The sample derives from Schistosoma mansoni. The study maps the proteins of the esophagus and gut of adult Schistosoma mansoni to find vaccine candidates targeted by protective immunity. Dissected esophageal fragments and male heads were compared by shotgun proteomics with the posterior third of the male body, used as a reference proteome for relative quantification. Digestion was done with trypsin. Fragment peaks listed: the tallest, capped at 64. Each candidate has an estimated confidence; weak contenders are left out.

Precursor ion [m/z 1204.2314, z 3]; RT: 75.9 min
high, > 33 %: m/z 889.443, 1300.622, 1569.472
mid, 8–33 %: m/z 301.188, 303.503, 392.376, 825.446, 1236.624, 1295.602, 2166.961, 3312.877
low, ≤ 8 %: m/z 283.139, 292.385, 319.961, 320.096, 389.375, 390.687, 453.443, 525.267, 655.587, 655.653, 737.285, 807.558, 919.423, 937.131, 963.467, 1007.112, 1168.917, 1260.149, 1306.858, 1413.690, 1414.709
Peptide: LSNDFC(+57.02)LLSSGPNC(+57.02)GLSEFVLPANEPGSSIM(+15.99)PGK
Posterior probability: 60%
Observed mass: 3609.672 Da
Fragment ions:
m/z 301.19: y3
m/z 889.44: y9
m/z 1300.62: y13
m/z 1413.69: y14
m/z 737.29: b6
m/z 963.47: b8
m/z 825.45: y9-CH4SO
m/z 1236.62: y13-CH4SO
m/z 283.14: internal-PAN